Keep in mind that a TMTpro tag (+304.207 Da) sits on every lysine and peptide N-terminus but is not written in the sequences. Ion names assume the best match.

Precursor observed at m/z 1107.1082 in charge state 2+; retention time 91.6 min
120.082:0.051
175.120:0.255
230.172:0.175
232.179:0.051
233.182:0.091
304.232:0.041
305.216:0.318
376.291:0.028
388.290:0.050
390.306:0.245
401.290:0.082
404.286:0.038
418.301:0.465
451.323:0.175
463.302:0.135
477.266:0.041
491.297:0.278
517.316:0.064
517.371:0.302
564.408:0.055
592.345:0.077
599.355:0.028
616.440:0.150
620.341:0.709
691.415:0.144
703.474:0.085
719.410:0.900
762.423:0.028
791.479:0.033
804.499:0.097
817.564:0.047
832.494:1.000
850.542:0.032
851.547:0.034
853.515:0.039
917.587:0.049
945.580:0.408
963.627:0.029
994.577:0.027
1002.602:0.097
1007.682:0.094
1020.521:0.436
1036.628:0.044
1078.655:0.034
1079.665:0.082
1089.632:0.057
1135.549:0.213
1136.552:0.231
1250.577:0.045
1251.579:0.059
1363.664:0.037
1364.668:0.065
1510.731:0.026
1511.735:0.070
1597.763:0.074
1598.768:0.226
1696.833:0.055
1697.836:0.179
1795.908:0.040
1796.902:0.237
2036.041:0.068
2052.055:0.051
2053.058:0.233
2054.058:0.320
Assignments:
mz,ion
120.082,immonium F
175.120,y1
305.216,intact tag
390.306,a1
401.290,y3
418.301,b1
517.371,b2
616.440,b3
703.474,b4
762.423,y6
850.542,b5
851.547,b5 iso1
963.627,b6
1020.521,y9
1078.655,b7
1135.549,y10
1136.552,y10 iso1
1250.577,y11
1251.579,y11 iso1
1363.664,y12
1510.731,y13
1597.763,y14
1696.833,y15
1795.908,y16
Top hit: IVVSFLDDGSNMTELIR
Probability: 90%
Also possible: nothing close
Precursor error: +12.8 ppm; Matched intensity: 34%; Bond coverage: 11 of 16; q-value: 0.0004; From protein: RNA-binding protein 45 (Rbm45, Q8BHN5); Protein's organism: Mus musculus

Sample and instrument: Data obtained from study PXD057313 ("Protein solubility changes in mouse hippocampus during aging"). Sample organism: Mus musculus. The protein sample was treated with trypsin for digestion. Instrument: Orbitrap Exploris 480 (fragmentation by HCD).